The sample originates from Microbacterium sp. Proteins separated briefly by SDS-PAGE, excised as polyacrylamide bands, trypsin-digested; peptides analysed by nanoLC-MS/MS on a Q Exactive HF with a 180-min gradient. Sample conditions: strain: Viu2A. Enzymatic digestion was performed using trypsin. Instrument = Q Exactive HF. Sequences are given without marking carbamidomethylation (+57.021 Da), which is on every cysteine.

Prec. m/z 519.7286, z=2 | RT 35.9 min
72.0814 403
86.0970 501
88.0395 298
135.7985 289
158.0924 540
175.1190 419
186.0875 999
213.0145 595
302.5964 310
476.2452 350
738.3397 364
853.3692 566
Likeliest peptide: NADFDVSDR 0.99
Modified residues: none; Molecular formula: C42H63N13O18; Calculated monoisotopic mass: 1037.4414 Da; Bonds covered: 4 of 8; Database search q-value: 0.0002; Neutral mass: 1037.443 Da; Residues the ladder does not order: N1-A2, F4-D5, V6-D8
What each peak is: 72.0814 (Imm-V); 88.0395 (Imm-D); 158.0924 (a2); 175.1190 (y1); 186.0875 (b2); 476.2452 (y4); 738.3397 (y6); 853.3692 (y7)